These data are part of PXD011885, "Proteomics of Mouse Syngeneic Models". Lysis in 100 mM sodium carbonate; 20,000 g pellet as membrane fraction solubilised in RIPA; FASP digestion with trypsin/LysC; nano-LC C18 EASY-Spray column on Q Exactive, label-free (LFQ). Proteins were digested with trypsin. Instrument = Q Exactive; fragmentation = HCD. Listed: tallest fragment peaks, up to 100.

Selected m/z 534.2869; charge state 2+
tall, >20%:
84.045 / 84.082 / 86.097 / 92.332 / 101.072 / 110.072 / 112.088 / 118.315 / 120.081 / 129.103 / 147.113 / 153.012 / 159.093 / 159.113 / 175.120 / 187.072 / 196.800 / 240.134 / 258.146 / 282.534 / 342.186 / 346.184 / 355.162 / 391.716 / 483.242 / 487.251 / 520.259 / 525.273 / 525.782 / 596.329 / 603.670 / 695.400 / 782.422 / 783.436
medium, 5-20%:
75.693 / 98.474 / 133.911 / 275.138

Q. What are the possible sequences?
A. EGVSVLHGNR
Probability: 99%
Alternative assignments: none in contention

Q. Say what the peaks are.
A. y1 (175.120), y3 (346.184), y4 (483.242), y5 (596.329), y6 (695.400), y7 (782.422), y7(2+) (391.716), b2 (187.072), b4-18 (355.162), a3 (258.146), prec-18(2+) (525.273), Imm-E-18 (84.045), Imm-L/I (86.097), Imm-H (110.072), Imm-R-17 (112.088)

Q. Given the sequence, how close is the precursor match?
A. With a calculated m/z of 534.2833, the error comes to +6.8 ppm.

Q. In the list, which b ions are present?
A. b2.

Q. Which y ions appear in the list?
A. y1, y3, y4, y5, y6 and y7.